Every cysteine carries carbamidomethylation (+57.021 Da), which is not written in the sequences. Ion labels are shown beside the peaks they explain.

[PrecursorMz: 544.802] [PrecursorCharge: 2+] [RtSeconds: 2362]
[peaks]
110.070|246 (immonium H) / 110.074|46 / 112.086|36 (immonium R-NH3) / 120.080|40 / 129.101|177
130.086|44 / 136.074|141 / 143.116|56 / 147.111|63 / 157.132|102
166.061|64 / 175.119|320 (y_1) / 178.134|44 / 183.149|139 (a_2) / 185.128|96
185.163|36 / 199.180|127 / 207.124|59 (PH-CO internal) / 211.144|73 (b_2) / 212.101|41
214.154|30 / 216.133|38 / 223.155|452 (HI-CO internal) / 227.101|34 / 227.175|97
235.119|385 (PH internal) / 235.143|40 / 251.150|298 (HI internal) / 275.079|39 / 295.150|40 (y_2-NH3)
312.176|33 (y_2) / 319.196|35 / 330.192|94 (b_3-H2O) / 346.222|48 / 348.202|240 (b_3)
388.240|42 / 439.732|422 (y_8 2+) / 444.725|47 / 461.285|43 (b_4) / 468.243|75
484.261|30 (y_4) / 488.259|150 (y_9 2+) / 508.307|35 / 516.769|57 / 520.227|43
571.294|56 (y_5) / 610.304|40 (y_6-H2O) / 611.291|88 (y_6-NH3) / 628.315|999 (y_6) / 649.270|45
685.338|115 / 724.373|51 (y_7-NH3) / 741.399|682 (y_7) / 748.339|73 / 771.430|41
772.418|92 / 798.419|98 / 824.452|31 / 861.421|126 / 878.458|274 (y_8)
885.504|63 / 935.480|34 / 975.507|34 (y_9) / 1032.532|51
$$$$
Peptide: LPHIGSATHR - almost certain, 99%
PTMs: none
Elemental formula: C47H77N17O13
Calculated monoisotopic mass: 1087.5887 Da
Share of listed intensity explained: 68%
Bonds covered: 8 of 9
Source protein: Glyoxylate reductase/hydroxypyruvate reductase (GRHPR, Q9UBQ7)
Residues: 291-300
Precursor neutral mass: 1087.589 Da
Order not fixed by the main ion series: A7-T8

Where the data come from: This one is from Homo sapiens. Conditions of this sample: clinical group: histologically normal; time: adult; material: spinal cord; extract: basic reversed-phase peptide fractionation; method: basic reversed-phase fractionation, LTQ Orbitrap Elite; fraction: 18. Fragmentation type: HCD.